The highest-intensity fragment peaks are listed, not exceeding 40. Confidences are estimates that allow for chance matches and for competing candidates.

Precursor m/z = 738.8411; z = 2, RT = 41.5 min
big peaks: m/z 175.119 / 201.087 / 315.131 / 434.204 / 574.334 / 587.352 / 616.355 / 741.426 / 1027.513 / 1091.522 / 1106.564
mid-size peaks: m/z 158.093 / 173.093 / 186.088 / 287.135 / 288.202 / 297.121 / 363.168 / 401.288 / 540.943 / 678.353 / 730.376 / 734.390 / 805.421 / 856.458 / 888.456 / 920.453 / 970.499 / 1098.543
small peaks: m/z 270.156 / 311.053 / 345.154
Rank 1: AENAGNDAM(ox)GEIIR
Certainty: 0.99
Runners-up: nothing close
Modifications: oxidation on M9
Share of listed intensity explained: 62%
Cleavages seen: 10 of 13
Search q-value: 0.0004
From protein: AAA+ ATPase domain-containing protein (THAPSDRAFT_32805, B8BWJ8)
Location: 99-112
Fragment annotation:
y1-17 158.09
a2 173.09
y1 175.12
NA internal 186.09
b2 201.09
a3 287.14
y2 288.20
b3-18 297.12
b3 315.13
y3 401.29
y5 587.35
y6 734.39
y7-64 741.43
y7 805.42
y8-64 856.46
y8 920.45
y9-64 970.50
y10-64 1027.51
y10 1091.52

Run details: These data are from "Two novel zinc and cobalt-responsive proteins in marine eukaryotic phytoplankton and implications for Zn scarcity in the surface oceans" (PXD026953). Peptides were generated by digestion with trypsin. What were the spectra measured on? Q Exactive.